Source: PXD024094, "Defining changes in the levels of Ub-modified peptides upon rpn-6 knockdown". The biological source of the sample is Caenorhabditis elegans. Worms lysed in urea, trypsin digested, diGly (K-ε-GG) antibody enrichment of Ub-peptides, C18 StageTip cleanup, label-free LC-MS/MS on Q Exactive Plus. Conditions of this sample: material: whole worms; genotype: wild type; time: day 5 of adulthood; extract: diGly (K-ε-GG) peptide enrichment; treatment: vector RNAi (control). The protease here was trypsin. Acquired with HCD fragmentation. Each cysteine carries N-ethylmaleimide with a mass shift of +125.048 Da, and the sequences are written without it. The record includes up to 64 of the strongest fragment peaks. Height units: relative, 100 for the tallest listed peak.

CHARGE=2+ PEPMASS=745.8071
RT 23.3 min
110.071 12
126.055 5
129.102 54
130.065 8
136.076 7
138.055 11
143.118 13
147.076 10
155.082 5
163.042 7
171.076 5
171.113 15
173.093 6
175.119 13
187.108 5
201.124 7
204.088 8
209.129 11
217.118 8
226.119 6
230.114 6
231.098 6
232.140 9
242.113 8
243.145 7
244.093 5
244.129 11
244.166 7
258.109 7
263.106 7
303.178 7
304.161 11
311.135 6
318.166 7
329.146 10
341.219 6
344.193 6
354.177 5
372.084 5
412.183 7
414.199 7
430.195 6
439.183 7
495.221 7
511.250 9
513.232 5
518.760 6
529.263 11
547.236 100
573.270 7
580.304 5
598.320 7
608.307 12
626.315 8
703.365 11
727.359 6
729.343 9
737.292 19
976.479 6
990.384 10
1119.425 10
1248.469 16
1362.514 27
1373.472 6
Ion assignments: 175.119 y1 | 226.119 b2-NH3 | 243.145 b2 | 304.161 y2 | 344.193 a3 | 354.177 b3-H2O | 737.292 p-NH3++ | 990.384 y7 | 1119.425 y8 | 1248.469 y9 | 1362.514 y10
Putative peptide: KNEECEAEEER
How sure: high
Modifications: only the fixed ones
Chemical formula: C58H91N17O27S
Calculated monoisotopic mass: 1489.5991 Da
Matched intensity: 19%
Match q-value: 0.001
Observed mass: 1489.600 Da
Specificity: one end was not made by the enzyme
Residues the ladder does not order: C5-E9